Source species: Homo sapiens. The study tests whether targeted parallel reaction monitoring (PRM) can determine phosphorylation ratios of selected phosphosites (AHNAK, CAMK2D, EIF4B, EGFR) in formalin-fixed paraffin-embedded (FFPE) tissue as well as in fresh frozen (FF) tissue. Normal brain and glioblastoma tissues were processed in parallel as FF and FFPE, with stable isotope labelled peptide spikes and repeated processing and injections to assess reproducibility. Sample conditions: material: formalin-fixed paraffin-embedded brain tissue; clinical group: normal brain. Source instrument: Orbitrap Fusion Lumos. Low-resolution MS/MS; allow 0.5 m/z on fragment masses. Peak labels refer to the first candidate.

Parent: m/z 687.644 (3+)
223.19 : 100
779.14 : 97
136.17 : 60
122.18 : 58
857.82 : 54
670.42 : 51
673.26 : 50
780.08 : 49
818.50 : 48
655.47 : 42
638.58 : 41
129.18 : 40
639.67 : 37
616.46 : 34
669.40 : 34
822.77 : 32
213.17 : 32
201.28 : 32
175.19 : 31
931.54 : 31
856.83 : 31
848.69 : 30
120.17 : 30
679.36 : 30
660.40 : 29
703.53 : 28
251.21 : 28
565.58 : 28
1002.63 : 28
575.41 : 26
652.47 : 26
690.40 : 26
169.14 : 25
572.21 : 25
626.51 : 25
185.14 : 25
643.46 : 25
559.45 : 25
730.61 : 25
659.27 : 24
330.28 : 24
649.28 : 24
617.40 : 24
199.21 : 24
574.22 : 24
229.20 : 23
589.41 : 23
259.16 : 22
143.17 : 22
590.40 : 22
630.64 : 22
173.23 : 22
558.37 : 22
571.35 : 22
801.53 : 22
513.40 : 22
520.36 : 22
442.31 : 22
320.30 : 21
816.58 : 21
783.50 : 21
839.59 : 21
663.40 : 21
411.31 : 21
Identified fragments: -
Proposed peptide: not identified
Observed mass: 2059.910 Da